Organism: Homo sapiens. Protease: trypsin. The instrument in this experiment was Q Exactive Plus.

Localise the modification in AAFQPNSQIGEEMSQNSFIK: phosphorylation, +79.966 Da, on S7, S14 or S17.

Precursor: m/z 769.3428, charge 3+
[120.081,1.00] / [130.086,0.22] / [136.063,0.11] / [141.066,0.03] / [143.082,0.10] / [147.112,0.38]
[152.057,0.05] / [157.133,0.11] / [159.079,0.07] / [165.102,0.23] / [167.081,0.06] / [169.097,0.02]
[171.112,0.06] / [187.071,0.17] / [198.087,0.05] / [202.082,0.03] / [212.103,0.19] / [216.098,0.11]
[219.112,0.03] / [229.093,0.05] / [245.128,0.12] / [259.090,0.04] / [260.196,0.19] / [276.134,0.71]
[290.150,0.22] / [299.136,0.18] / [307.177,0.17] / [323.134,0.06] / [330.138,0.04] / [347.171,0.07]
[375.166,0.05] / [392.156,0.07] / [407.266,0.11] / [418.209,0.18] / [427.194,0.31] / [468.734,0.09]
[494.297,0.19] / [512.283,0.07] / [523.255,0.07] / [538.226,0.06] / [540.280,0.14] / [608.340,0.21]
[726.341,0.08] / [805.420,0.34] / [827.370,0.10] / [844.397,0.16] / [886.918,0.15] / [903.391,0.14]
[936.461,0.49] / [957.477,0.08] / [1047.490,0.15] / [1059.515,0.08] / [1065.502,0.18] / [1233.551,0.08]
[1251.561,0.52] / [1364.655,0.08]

The modified residue is S14: AAFQPNSQIGEEMS[Phospho]QNSFIK. The signal assigned to y4 at 494.297 and y5 at 608.340 is compatible with S14 and not with S17. The signal assigned to b8 at 844.397, y7 at 903.391 and b9 at 957.477 is compatible with S14 and not with S7.

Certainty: very strong, 99%
Assigned peaks:
m/z 147.112: y1
m/z 260.196: y2
m/z 407.266: y3
m/z 494.297: y4
m/z 608.340: y5
m/z 903.391: y7
m/z 143.082: b2
m/z 290.150: b3
m/z 418.209: b4
m/z 844.397: b8
m/z 957.477: b9
m/z 130.086: y1-NH3
m/z 805.420: y7-H3PO4
m/z 936.461: y8-H3PO4
m/z 468.734: y8-H3PO4++
m/z 1065.502: y9-H3PO4
m/z 1251.561: y11-H3PO4
m/z 1364.655: y12-H3PO4
m/z 827.370: b8-NH3
m/z 171.112: int. IG
m/z 187.071: int. GE
m/z 198.087: int. SQ-H2O
m/z 202.082: int. NS
m/z 212.103: int. PN
m/z 216.098: int. SQ
m/z 219.112: int. AF
m/z 259.090: int. EE
m/z 276.134: int. FQ
m/z 299.136: int. PNS
m/z 330.138: int. NSQ
m/z 347.171: int. AFQ
m/z 427.194: int. QPNS
m/z 540.280: int. PNSQI
m/z 120.081: Imm-F